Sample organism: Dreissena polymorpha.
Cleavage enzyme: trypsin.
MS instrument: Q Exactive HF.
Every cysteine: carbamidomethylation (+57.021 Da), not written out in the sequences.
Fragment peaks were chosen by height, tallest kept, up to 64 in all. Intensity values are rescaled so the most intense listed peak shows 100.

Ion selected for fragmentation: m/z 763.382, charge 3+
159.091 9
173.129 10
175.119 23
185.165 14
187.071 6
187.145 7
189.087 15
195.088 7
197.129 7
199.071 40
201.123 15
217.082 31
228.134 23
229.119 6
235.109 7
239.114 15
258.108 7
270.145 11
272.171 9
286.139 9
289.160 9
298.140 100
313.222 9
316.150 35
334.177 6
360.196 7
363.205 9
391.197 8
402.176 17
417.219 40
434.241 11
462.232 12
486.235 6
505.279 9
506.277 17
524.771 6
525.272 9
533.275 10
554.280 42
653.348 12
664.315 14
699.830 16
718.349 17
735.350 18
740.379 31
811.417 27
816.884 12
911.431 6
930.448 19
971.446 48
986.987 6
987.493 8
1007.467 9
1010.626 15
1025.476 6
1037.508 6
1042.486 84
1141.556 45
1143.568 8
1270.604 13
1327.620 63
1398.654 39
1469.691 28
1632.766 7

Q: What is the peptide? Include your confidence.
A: DTVIGGLYAAGEVACASVHGANR - 0.90

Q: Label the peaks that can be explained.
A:
b3-H2O: 298.140
y10: 1042.486
y13: 1327.620
y9: 971.446
y11: 1141.556
y5: 554.280
y4: 417.219
b2-H2O: 199.071
y14: 1398.654
b3: 316.150
b2: 217.082
y7: 740.379
y15: 1469.691
y8: 811.417
internal IGG: 228.134
y1: 175.119
y19++: 930.448
y15++: 735.350
y14++: 699.830
internal TV: 201.123
a2: 189.087
y13++: 664.315
y12: 1270.604
y16++: 816.884
y6: 653.348
internal TV-CO: 173.129
y2: 289.160
internal GEV: 286.139
b6-H2O: 525.272
y20++ M+1: 987.493
internal GGLY: 391.197
internal AGE: 258.108
internal YA: 235.109
y16: 1632.766
y3: 360.196
internal HG: 195.088
internal GLY: 334.177
internal EV: 229.119
y20++: 986.987
internal GE: 187.071

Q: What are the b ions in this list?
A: b2 and b3.